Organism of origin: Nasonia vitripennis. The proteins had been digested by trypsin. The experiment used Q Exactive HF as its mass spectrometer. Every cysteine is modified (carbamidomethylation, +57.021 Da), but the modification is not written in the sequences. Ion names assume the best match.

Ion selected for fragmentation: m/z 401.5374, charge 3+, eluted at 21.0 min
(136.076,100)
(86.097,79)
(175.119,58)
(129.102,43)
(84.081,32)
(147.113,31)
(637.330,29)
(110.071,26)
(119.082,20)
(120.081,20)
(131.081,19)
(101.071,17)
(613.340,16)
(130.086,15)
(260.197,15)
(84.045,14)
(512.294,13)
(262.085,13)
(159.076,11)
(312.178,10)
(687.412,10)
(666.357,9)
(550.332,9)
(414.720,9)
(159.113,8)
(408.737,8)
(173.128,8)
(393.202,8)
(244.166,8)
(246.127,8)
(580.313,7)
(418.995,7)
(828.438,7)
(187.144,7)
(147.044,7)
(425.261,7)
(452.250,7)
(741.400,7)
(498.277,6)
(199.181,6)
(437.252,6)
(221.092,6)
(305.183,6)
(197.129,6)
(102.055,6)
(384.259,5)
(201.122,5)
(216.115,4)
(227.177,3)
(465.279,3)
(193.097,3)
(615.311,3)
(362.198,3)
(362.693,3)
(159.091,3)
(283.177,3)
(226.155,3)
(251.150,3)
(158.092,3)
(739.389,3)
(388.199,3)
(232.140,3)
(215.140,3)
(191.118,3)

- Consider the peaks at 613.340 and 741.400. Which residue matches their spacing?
  The observed gap, 128.060, agrees with the residue mass of glutamine (Q), 128.059.

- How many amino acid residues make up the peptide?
  Residue count: 10.

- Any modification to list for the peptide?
  No.

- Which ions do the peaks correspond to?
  {"y1 +R": 175.119, "y2 +H": 312.178, "y3 +L": 425.261, "y4 +S": 512.294, "y5 +T": 613.340, "y6 +Q": 741.400, "y7 +S": 828.438, "y7^2+": 414.720, "b2 +TC": 262.085, "y1-17": 158.092, "y6-18^2+": 362.198, "y6-17^2+": 362.693, "immonium Q-17": 84.045, "immonium L/I": 86.097, "immonium Q": 101.071, "immonium H": 110.071}

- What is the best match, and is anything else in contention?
  TCLSQTSLHR - confident